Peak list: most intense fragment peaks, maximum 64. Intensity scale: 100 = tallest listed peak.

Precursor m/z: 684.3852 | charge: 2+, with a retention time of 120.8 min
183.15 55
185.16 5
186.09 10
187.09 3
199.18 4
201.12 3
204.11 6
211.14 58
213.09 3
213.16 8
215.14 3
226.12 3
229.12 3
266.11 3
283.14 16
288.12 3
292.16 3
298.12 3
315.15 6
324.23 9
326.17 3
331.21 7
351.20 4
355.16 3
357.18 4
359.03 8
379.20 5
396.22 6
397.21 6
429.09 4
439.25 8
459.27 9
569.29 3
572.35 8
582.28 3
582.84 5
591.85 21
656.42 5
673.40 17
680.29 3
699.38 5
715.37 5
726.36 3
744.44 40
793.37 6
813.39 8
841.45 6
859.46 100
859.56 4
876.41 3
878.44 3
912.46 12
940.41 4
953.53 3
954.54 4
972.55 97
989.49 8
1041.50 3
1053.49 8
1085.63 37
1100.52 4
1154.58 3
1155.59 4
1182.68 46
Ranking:
  NAPLIDATLQGVR 99%
Calculated mass: 1366.7569 Da | Protein match: DUF1015 domain-containing protein (CT0137, Q8KG31) | Residues: 167-179 | Measured neutral mass: 1366.756 Da
Labelled peaks: 331.21 y3 | 459.27 y4 | 572.35 y5 | 673.40 y6 | 744.44 y7 | 859.46 y8 | 972.55 y9 | 1085.63 y10 | 1182.68 y11 | 591.85 y11++ | 186.09 b2 | 283.14 b3 | 396.22 b4 | 841.45 y8-H2O | 954.54 y9-H2O | 582.84 y11-H2O++ | 266.11 b3-NH3 | 379.20 b4-NH3 | 183.15 int(PL-CO) | 201.12 int(ID-CO) | 211.14 int(PL) | 215.14 int(TL) | 229.12 int(ID) | 288.12 int(DAT) | 324.23 int(PLI) | 439.25 int(PLID)

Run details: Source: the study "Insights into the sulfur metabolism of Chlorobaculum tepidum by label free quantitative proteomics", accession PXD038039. The sample analysed here came from Chlorobaculum tepidum TLS. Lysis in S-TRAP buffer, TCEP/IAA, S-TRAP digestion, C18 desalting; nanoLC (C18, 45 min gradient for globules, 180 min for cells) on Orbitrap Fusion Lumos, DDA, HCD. The proteins underwent trypsin digestion. Dissociation method: HCD.